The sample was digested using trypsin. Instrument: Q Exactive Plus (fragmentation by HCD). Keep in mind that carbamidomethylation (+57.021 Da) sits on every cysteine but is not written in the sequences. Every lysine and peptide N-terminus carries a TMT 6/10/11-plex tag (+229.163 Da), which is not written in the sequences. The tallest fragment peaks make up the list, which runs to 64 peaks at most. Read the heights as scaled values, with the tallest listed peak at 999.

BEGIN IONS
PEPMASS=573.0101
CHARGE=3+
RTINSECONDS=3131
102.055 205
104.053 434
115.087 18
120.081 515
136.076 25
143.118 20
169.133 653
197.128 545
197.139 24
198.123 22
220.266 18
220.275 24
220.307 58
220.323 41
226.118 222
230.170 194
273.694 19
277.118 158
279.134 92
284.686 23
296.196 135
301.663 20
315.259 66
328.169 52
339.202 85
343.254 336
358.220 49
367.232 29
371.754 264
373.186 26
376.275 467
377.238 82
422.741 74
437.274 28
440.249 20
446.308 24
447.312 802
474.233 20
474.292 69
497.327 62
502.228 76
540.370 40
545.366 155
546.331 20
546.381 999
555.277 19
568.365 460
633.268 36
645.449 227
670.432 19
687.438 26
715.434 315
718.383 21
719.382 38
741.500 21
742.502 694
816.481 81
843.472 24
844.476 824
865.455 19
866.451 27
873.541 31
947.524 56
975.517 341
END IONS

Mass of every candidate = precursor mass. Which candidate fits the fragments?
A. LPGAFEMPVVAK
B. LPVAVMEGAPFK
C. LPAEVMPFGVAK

Candidate A: LPGAFEMPVVAK. b and y ions matched: 15 for A, 2 for B and 5 for C.

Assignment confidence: very strong
Peak identities:
E immonium: 102.055
M immonium: 104.053
F immonium: 120.081
int PV-CO: 169.133
int PV: 197.128
int PGA: 226.118
cleaved tag: 230.170
y3^2+: 273.694
int FE: 277.118
int PVV: 296.196
a1: 315.259
int MPV: 328.169
b1: 343.254
int PVVA: 367.232
y5^2+: 371.754
int PGAF: 373.186
y1: 376.275
y6^2+: 437.274
y2: 447.312
b3: 497.327
int PGAFE: 502.228
a4: 540.370
y3: 546.381
b4: 568.365
int PGAFEM: 633.268
y4: 645.449
a5: 687.438
b5: 715.434
y5: 742.502
a6: 816.481
b6: 844.476
y6: 873.541
a7: 947.524
b7: 975.517